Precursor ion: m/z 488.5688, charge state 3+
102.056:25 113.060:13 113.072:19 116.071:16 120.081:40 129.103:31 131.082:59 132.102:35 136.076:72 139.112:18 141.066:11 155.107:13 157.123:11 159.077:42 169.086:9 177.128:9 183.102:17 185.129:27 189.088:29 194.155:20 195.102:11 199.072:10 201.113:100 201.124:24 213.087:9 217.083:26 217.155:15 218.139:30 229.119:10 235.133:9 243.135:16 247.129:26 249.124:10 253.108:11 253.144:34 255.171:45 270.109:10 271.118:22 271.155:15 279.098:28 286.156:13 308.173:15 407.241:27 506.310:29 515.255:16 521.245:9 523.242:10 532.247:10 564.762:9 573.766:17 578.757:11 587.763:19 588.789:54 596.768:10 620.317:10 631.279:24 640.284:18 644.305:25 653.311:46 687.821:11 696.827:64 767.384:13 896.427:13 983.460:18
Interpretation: ASEFYRDGKYDL (prob. 0.99)
Modified residues: none
Monoisotopic mass: 1462.6729 Da
Mass error: +8.0 ppm
Cleavages seen: 6 of 11
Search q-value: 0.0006
Source protein: Gamma-enolase (Eno2, P17183)
Location: 248-259
Observed mass: 1462.685 Da
Order not shown by the fragments: Y5-Y10
Fragment matches:
ion	m/z
y1	132.102
y2	247.129
y8++	515.255
y9++	588.789
y10++	653.311
y11++	696.827
b2	159.077
y2-H2O	229.119
y10-H2O++	644.305
y11-H2O++	687.821
b2-H2O	141.066
b3-H2O	270.109
a2	131.082
imm(E)	102.056
imm(F)	120.081
imm(Y)	136.076

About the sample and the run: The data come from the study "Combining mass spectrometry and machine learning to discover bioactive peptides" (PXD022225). The sample under study is from Mus musculus. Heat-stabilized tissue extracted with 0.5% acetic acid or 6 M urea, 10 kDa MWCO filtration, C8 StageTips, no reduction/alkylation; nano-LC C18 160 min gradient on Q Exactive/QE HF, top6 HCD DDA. The sample: material: brain; strain: C57BL/KS; genotype: Lepr db/+; health: lean control; time: age 15 weeks. No protease step here; the peptides were measured undigested. Fragmentation = HCD.